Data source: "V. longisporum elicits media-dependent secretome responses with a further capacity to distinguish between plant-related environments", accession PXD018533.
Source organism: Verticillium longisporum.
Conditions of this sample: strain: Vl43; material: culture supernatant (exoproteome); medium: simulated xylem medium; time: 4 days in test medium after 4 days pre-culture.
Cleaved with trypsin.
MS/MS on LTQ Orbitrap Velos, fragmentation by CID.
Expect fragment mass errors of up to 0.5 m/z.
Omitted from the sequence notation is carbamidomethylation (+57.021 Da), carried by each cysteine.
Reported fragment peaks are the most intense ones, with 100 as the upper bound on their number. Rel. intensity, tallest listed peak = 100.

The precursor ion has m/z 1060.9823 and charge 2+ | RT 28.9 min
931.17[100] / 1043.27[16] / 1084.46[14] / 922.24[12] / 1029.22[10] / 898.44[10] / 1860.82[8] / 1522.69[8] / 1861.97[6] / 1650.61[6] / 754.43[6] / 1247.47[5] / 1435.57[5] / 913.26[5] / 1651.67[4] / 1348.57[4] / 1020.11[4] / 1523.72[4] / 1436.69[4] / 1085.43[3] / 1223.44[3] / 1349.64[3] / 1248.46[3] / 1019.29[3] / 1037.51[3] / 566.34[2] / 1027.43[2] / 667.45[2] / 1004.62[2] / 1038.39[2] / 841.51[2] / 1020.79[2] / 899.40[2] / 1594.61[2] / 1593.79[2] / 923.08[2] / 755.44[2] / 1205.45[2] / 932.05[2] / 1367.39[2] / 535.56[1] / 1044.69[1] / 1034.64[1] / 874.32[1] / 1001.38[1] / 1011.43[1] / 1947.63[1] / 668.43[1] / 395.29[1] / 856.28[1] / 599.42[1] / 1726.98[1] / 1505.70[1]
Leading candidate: IM[Oxidation]PLGASSTYGEGSSTGNGYR - 0.99
Mods: oxidation on M2
Precursor mass error: +0.9 ppm
Cleavages seen: 15 of 20
Source protein: SGNH hydrolase-type esterase domain-containing protein (BN1723_011745, A0A0G4LAB8)
Taxon: Verticillium longisporum
Observed mass: 2119.950 Da
Order taken from the database: P3-L4, G5-A6, G17-N18, G19-R21
Peak labels: 395.29 y3; 566.34 y5; 667.45 y6; 754.43 y7; 841.51 y8; 898.44 y9; 899.40 y9 13C; 922.24 y19-H2O++; 931.17 y19++; 1004.62 y20++; 1027.43 y10; 1037.51 b10; 1038.39 b10 13C; 1084.46 y11; 1085.43 y11 13C; 1223.44 b12; 1247.47 y12; 1248.46 y12 13C; 1348.57 y13; 1435.57 y14; 1522.69 y15; 1523.72 y15 13C; 1650.61 y17; 1651.67 y17 13C; 1860.82 y19; 1861.97 y19 13C